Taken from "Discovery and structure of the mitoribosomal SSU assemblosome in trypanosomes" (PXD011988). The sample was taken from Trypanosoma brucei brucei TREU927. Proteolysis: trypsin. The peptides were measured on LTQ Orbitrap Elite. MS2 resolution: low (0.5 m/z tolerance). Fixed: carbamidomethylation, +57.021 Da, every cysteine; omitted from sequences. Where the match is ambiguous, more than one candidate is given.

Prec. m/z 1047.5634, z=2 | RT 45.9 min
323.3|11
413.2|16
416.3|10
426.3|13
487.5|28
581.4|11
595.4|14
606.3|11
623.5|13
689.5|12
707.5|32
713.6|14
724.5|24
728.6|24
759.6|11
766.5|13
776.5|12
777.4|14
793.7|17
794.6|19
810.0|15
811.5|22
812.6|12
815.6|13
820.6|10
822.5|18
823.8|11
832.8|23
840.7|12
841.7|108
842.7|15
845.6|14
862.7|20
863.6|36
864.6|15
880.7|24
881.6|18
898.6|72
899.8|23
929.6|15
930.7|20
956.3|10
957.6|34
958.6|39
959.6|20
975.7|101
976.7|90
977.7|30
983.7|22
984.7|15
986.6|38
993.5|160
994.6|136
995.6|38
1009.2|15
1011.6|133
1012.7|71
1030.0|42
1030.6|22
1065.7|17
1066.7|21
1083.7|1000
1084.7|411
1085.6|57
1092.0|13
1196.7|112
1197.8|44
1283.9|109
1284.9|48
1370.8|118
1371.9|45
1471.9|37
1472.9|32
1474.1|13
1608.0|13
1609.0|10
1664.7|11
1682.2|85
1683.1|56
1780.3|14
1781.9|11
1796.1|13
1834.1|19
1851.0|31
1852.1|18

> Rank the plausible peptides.
NALNPLTSSLPGNSGAIATAPK, 0.99

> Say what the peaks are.
487.5 → y5
707.5 → b7-NH3
724.5 → b7
728.6 → y8
811.5 → b8
812.6 → b8+i
841.7 → y18(2+)
880.7 → b9-H2O
929.6 → y10
983.7 → a10
986.6 → y11
993.5 → b10-H2O
1011.6 → b10
1012.7 → b10+i
1066.7 → y12-NH3
1083.7 → y12
1084.7 → y12+i
1196.7 → y13
1197.8 → y13+i
1283.9 → y14
1284.9 → y14+i
1370.8 → y15
1371.9 → y15+i
1471.9 → y16
1472.9 → y16+i
1608.0 → b17
1609.0 → b17+i
1682.2 → y18
1683.1 → y18+i
1851.0 → b20
1852.1 → b20+i

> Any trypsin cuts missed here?
No, none.